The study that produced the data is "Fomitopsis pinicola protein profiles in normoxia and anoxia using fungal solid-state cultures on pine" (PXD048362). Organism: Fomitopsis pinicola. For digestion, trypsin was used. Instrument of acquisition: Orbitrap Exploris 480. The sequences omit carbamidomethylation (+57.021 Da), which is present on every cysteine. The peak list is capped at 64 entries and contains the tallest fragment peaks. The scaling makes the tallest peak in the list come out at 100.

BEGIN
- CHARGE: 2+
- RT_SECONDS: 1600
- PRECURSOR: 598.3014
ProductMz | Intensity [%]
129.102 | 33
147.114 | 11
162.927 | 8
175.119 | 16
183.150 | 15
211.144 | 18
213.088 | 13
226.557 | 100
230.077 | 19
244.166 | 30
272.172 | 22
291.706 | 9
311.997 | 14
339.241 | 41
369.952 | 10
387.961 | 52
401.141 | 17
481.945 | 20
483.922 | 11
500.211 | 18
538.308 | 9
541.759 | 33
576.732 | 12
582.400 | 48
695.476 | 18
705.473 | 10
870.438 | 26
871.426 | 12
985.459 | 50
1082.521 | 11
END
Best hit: IPDGSSTTVYR [firm]
Mods: none
Monoisotopic mass: 1194.5881 Da
Error: +0.2 ppm
Matched intensity: 25%
Cleavages seen: 5 of 10
Order taken from the database: G4-T7, T8-Y10
Identified fragments:
y1 175.119
a2 183.150
b2 211.144
y4 538.308
y10^2 541.759
y8 870.438
y9 985.459
y10 1082.521